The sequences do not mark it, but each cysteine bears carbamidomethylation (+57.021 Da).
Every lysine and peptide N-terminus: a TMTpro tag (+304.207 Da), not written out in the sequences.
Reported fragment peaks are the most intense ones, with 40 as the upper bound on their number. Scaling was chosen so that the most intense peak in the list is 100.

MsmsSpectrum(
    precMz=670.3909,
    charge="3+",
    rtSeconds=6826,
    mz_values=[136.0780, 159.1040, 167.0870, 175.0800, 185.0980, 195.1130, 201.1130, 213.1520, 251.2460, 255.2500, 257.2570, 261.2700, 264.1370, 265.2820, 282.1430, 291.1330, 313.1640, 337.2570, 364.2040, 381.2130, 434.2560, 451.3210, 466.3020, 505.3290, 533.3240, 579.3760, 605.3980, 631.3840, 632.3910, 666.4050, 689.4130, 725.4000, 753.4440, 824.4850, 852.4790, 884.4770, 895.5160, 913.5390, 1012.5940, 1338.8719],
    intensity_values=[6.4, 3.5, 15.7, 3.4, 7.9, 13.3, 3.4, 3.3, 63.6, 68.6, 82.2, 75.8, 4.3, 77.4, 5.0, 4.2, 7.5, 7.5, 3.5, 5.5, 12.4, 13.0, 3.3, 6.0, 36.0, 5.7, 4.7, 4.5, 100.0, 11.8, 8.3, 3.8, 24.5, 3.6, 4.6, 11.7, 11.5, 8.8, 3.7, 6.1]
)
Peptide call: EVVPPSVIMSSQK (confidence 99%)
PTMs: only the fixed ones | Formula: C77[13C]14H155N17[15N]4O26S | Calculated mass: 2008.1524 Da | Mass error: -0.8 ppm | Share of listed intensity explained: 34% | Bond coverage: 10 of 12 | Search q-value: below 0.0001 | From protein: NADH dehydrogenase [ubiquinone] 1 alpha subcomplex subunit 7 (Ndufa7, G3I5R3) | Organism: Cricetulus griseus | Observed mass: 2008.151 Da | Stretches of unproven order: P4-S6
Peak identities:
451.3210  y1
579.3760  y2
666.4050  y3
753.4440  y4
884.4770  y5
434.2560  b1
533.3240  b2
632.3910  b3
913.5390  b6
1012.5940  b7
895.5160  b6-H2O
505.3290  a2
282.1430  internal PPS
381.2130  internal VPPS

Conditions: Biological source: Cricetulus griseus. The sample: run type: fraction series; strain: CHO-K1 GS; material: cells; extract: tryptic peptides, high pH reversed-phase fraction; fraction: fraction 3. Protein cleavage by trypsin. Data acquired on timsTOF Pro.